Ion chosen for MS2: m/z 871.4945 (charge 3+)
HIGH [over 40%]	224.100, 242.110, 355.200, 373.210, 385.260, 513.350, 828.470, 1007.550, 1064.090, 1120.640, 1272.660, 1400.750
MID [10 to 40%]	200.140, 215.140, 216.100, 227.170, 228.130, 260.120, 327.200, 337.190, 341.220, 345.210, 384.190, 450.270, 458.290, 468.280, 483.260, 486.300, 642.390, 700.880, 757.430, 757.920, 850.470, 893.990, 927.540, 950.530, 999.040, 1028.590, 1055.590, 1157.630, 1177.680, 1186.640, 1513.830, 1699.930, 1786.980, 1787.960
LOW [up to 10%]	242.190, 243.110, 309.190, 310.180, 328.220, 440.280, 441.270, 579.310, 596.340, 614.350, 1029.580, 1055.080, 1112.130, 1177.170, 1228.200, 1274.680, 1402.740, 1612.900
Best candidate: GTTLIINLSSVLKDETVWEKPLR (near certain)
Mods: none
Elemental formula: C118H198N30O36
Calculated mass: 2611.4585 Da
Order not fixed by the main ion series: G1-T3, P21-R23
Peak identities: 215.140 (int. TL) | 242.110 (b3-H2O) | 260.120 (b3) | 328.220 (int. TLI) | 341.220 (int. IIN) | 345.210 (a4) | 355.200 (b4-H2O) | 373.210 (b4) | 385.260 (y3) | 468.280 (b5-H2O) | 486.300 (b5) | 513.350 (y4) | 579.310 (y9++) | 642.390 (y5) | 700.880 (y11++) | 757.430 (y12++) | 828.470 (y6) | 850.470 (y14++) | 893.990 (y15++) | 927.540 (y7) | 950.530 (y16++) | 999.040 (y17-NH3++) | 1007.550 (y17++) | 1028.590 (y8) | 1055.080 (y18-H2O++) | 1055.590 (y18-NH3++) | 1064.090 (y18++) | 1112.130 (y19-NH3++) | 1120.640 (y19++) | 1157.630 (y9) | 1177.170 (y20++) | 1177.680 (y20++ isotope) | 1272.660 (y10) | 1400.750 (y11) | 1513.830 (y12) | 1612.900 (y13) | 1699.930 (y14) | 1786.980 (y15)

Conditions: Sample: Rattus norvegicus. The proteins underwent trypsin digestion. Acquired on Q Exactive HF-X.